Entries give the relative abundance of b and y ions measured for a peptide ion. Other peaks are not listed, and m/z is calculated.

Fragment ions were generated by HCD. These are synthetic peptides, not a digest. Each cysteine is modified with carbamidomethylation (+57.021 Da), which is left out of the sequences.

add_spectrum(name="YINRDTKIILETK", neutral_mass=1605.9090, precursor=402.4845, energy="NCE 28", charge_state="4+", peaks=[(559.322,1.000,"b9++"),(248.160,0.700,"y2"),(603.371,0.660,"y5"),(490.287,0.640,"y4"),(147.113,0.610,"y1"),(473.303,0.560,"y8++"),(716.455,0.480,"y6"),(446.238,0.370,"b7++"),(444.261,0.270,"y11+++"),(502.780,0.190,"b8++"),(377.203,0.160,"y3"),(891.468,0.110,"b7"),(547.299,0.100,"b4"),(422.779,0.090,"y7++"),(481.956,0.080,"y12+++"),(665.888,0.050,"y11++"),(277.155,0.040,"b2"),(302.189,0.040,"y5++"),(354.213,0.030,"y9+++"),(406.247,0.030,"y10+++")])

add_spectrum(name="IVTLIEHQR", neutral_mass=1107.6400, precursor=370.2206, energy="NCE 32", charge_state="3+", peaks=[(682.363,1.000,"y5"),(569.279,0.910,"y4"),(440.236,0.600,"y3"),(795.447,0.230,"y6"),(341.685,0.210,"y5++"),(175.119,0.200,"y1"),(303.178,0.180,"y2"),(398.227,0.130,"y6++"),(220.622,0.110,"y3++"),(213.160,0.100,"b2"),(448.751,0.080,"y7++"),(896.495,0.080,"y7"),(285.143,0.030,"y4++"),(314.207,0.020,"b3")])

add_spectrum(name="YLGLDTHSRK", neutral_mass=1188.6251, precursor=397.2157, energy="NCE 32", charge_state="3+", peaks=[(457.246,1.000,"y8++"),(743.379,0.631,"y6"),(314.680,0.421,"y5++"),(527.305,0.421,"y4"),(628.353,0.421,"y5"),(390.246,0.395,"y3"),(372.193,0.368,"y6++"),(513.788,0.263,"y9++"),(264.156,0.211,"y4++"),(428.735,0.184,"y7++"),(913.485,0.105,"y8"),(277.155,0.079,"b2"),(147.113,0.053,"y1"),(303.214,0.053,"y2"),(856.464,0.053,"y7")])

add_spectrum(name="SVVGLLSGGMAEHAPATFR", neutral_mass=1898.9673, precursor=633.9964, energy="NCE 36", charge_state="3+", peaks=[(591.325,1.000,"y5"),(187.108,0.680,"b2"),(666.312,0.590,"y13++"),(662.362,0.580,"y6"),(799.421,0.540,"y7"),(999.501,0.360,"y9"),(1331.616,0.360,"y13"),(722.854,0.350,"y14++"),(928.464,0.290,"y8"),(622.796,0.280,"y12++"),(1244.584,0.230,"y12"),(175.119,0.200,"y1"),(400.214,0.150,"y7++"),(594.285,0.130,"y11++"),(807.906,0.120,"y16++"),(343.198,0.100,"b4"),(500.254,0.100,"y9++"),(1187.563,0.100,"y11"),(779.396,0.080,"y15++"),(322.187,0.070,"y2"),(1130.541,0.070,"y10"),(1444.700,0.060,"y14"),(286.176,0.050,"b3"),(423.235,0.050,"y3"),(494.272,0.050,"y4"),(565.774,0.050,"y10++"),(464.735,0.030,"y8++")])

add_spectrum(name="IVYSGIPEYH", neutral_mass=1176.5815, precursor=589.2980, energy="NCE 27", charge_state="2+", peaks=[(545.235,1.000,"y4"),(965.436,0.640,"y8"),(213.160,0.580,"b2"),(802.373,0.280,"y7"),(715.341,0.180,"y6"),(319.140,0.150,"y2"),(156.077,0.120,"y1"),(376.223,0.060,"b3"),(520.277,0.050,"b5"),(658.320,0.050,"y5"),(1064.505,0.050,"y9"),(483.222,0.040,"y8++"),(448.183,0.020,"y3"),(463.255,0.020,"b4"),(633.361,0.010,"b6")])

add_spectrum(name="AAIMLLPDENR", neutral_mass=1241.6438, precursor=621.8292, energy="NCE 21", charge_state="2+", peaks=[(630.284,1.000,"y5"),(743.368,0.440,"y6"),(500.290,0.380,"b5"),(613.374,0.330,"b6"),(856.452,0.270,"y7"),(256.166,0.190,"b3"),(987.493,0.190,"y8"),(387.206,0.180,"b4"),(550.792,0.090,"y9++"),(494.250,0.060,"y8++"),(143.081,0.010,"b2"),(418.204,0.010,"y3"),(533.231,0.010,"y4")])

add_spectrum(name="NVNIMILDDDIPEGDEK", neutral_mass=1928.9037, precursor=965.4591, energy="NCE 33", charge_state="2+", peaks=[(674.299,1.000,"y6"),(328.162,0.320,"b3"),(214.119,0.290,"b2"),(441.246,0.220,"b4"),(1245.548,0.190,"y11"),(787.383,0.130,"y7"),(1132.464,0.120,"y10"),(448.204,0.100,"y4"),(1358.632,0.100,"y12"),(572.286,0.090,"b5"),(1489.673,0.090,"y13"),(1017.437,0.070,"y9"),(685.370,0.060,"b6"),(902.410,0.050,"y8"),(276.155,0.040,"y2"),(391.182,0.030,"y3"),(577.246,0.030,"y5"),(798.454,0.020,"b7"),(1602.757,0.020,"y14"),(147.113,0.010,"y1")])